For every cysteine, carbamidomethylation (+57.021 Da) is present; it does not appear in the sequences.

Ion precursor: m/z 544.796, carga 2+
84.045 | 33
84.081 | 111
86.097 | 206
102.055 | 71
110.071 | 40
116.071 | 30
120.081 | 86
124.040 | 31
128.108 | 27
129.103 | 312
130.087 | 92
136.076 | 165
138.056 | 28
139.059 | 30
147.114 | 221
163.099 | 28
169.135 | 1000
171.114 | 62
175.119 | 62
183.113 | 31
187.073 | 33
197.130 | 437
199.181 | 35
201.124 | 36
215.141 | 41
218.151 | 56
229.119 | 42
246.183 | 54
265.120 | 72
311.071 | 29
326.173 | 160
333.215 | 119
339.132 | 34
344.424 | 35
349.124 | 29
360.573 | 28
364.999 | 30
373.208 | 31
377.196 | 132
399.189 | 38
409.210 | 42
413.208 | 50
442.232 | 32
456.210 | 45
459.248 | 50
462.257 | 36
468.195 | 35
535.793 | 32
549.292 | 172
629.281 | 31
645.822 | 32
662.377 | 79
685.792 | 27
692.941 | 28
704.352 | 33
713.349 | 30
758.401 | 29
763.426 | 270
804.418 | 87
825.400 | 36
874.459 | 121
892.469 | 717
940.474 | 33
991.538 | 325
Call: PVETISESVK
Confidence in the match: 99%
Share of listed intensity explained: 74%
Bonds covered: 9 of 9
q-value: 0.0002
Annotation:
ion	m/z
a(2)	169.135
y(8)	892.469
b(2)	197.130
y(9)	991.538
y(1)-H2O	129.103
y(7)	763.426
y(1)	147.114
L/I immonium	86.097
y(5)	549.292
b(3)	326.173
y(8)-H2O	874.459
y(3)	333.215
K-NH3 immonium	84.081
y(1)-NH3	130.087
y(6)	662.377
E immonium	102.055
y(2)	246.183
internal-VE	229.119
b(4)-H2O	409.210
internal-TI	215.141
internal-IS	201.124
y(4)	462.257
b(8)-H2O	825.400
E-H2O immonium	84.045
parent-H2O++	535.793
internal-IS-H2O	183.113
y(7)-H2O++	373.208

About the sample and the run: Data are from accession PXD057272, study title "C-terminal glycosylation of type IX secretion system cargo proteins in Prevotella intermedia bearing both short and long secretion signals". Source organism: Prevotella intermedia ATCC 25611 = DSM 20706. The study characterises C-terminal glycosylation and signal cleavage of type IX secretion system cargo proteins in Prevotella intermedia, which carry short or long C-terminal signal domains. Membrane and outer membrane vesicle fractions were partially deglycosylated, separated by SDS-PAGE into gel segments and analysed by LC-MS/MS; culture fluid proteins below 10 kDa were analysed to locate cleavage sites. Sample details: strain: ATCC 25611; medium: brain-heart infusion and tryptic soy broth with hemin, vitamin K and cysteine; time: 24 h growth. The sample was digested using trypsin. MS/MS acquired on Orbitrap Fusion Lumos.